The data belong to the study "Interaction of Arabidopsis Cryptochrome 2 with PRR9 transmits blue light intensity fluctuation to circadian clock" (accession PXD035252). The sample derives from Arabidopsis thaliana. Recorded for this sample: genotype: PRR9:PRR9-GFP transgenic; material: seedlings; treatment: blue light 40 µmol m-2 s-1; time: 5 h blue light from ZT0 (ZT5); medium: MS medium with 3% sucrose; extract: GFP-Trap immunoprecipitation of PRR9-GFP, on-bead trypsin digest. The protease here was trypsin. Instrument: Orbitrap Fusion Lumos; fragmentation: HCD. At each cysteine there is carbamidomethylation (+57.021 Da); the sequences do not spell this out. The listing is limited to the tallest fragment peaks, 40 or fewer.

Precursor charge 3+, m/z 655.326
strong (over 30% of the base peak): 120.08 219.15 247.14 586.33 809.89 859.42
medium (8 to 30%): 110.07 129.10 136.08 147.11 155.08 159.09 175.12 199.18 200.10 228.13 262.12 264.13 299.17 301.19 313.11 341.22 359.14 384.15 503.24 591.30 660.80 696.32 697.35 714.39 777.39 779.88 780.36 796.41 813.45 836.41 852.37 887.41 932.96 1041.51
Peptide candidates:
1) VFVGGLAWETPTDEMRR - 99%
Mods: none; Calculated monoisotopic mass: 1962.9622 Da; Matched intensity: 63%; Bond coverage: 8 of 16; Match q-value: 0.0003; Residues whose order the peaks leave open: G4-L6, W8-E9, T10-D13, E14-R16
Assignments: 175.12: y1, 591.30: y4, 503.24: y8++, 660.80: y10++, 696.32: y11++, 809.89: y14++, 859.42: y15++, 932.96: y16++, 247.14: b2, 887.41: y7-NH3, 219.15: a2, 228.13: internal GGL, 299.17: internal GGLA, 120.08: imm F, 159.09: imm W